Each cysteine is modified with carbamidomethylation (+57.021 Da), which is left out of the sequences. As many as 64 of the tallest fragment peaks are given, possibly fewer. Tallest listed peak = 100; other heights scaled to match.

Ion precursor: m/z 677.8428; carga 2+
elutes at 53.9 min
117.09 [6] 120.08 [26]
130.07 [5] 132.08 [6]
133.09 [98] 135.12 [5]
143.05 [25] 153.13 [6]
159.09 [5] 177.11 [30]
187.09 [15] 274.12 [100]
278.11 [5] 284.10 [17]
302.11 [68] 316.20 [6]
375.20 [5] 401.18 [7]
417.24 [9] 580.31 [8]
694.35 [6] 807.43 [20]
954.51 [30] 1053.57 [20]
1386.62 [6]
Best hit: DWVFINYTYK[Label:13C(6)] (50%); alternatively DWVFLNYTYK[Label:13C(6)] (50%)
Ion assignments (first sequence): imm(F) = 120.08; y(1)-H2O = 135.12; y(1) = 153.13; imm(W) = 159.09; a(2) = 274.12; internal NY = 278.11; b(2)-H2O = 284.10; b(2) = 302.11; y(2) = 316.20; internal FIN = 375.20; b(3) = 401.18; y(3) = 417.24; y(4) = 580.31; y(5) = 694.35; y(6) = 807.43; y(7) = 954.51; y(8) = 1053.57

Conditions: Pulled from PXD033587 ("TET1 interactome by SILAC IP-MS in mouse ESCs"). Material from Mus musculus was analysed. Sample details: material: embryonic stem cells; silac mix: Tet1 FLAG IP (light) vs empty vector IP (heavy). The digest was prepared with trypsin. Spectra were acquired by HCD fragmentation; the instrument was LTQ Orbitrap Velos.